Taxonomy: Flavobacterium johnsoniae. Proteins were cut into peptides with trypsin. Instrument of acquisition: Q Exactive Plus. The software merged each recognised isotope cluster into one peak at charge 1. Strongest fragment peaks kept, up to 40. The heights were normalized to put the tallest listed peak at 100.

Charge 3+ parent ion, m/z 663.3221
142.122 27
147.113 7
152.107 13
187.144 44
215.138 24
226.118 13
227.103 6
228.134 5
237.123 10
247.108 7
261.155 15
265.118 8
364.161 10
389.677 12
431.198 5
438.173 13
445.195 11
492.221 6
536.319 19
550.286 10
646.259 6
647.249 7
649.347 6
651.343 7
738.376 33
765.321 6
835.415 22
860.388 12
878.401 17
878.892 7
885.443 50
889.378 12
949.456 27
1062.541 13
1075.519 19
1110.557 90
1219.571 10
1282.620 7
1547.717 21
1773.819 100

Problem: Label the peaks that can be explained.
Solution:
147.113	y1 +K
261.155	y2 +N
536.319	y4 +FK
651.343	y5 +D
738.376	y6 +S
885.443	y7 +F
1110.557	y9 +PQ
1547.717	y13
1773.819	y15 +PE
215.138	b2 +LT
878.401	b8
878.892	y15-NH3++
860.388	b8-H2O
187.144	a2
226.118	int. PQ
227.103	int. PE
364.161	int. PEH
438.173	int. HQGD
492.221	int. PEHQ

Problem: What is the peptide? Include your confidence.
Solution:
* LTPEHQGDPQFSDFKNK, secure

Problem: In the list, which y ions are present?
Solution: y1, y2, y4, y5, y6, y7, y9, y13 and y15.

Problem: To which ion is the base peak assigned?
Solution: m/z 1773.819: y15, the last 15 residues (PEHQGDPQFSDFKNK), charge 1+.

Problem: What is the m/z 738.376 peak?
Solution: Assignment for m/z 738.376: y6, i.e. the last 6 residues (SDFKNK), charge 1+.

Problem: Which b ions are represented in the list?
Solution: b2 and b8.